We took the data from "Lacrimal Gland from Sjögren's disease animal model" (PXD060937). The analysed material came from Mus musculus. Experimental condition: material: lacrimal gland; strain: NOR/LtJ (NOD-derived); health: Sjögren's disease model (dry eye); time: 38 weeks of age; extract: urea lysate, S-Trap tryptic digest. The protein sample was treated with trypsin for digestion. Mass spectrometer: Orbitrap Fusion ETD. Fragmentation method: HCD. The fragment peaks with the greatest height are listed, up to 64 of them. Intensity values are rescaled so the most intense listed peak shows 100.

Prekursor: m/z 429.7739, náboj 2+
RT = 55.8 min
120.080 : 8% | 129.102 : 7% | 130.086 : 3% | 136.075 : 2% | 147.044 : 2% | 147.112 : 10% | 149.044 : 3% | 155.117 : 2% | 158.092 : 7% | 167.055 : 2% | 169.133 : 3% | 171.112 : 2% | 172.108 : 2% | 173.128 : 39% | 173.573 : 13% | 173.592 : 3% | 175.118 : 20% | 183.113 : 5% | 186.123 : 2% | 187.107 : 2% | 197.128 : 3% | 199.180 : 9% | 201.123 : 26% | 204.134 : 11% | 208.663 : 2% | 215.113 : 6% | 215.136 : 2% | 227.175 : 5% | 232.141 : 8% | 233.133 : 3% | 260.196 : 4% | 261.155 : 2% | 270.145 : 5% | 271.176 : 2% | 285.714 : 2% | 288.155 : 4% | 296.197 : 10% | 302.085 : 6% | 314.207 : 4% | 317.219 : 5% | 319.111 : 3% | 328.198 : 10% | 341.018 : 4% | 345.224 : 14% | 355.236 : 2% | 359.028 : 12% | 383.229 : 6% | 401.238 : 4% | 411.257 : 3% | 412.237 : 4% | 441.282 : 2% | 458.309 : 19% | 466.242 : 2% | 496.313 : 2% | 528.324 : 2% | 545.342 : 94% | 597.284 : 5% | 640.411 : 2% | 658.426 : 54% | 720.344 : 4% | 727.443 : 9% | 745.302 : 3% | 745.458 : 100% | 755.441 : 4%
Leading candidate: ISISLLGR
Confidence: very high, 99%
Alternatives: -
Formula: C38H71N11O11
Monoisotopic mass: 857.5335 Da
Mass error: -0.2 ppm
Explained intensity: 75%
Cleavages seen: 7 of 7
Source protein: BPI fold-containing family A member 2 (Bpifa2, P07743)
Location: 168-175
Measured neutral mass: 857.533 Da
Residues whose order the peaks leave open: none
What each peak is: 175.118 [y1 +R] | 232.141 [y2 +G] | 345.224 [y3 +L] | 458.309 [y4 +L] | 545.342 [y5 +S] | 658.426 [y6 +I] | 745.458 [y7 +S] | 201.123 [b2 +IS] | 314.207 [b3 +I] | 401.238 [b4 +S] | 158.092 [y1-NH3] | 215.113 [y2-NH3] | 328.198 [y3-NH3] | 441.282 [y4-NH3] | 640.411 [y6-H2O] | 727.443 [y7-H2O] | 183.113 [b2-H2O] | 296.197 [b3-H2O] | 383.229 [b4-H2O] | 496.313 [b5-H2O] | 173.128 [a2] | 171.112 [internal LG] | 199.180 [internal LL-CO] | 227.175 [internal LL] | 270.145 [internal SIS-H2O] | 288.155 [internal SIS]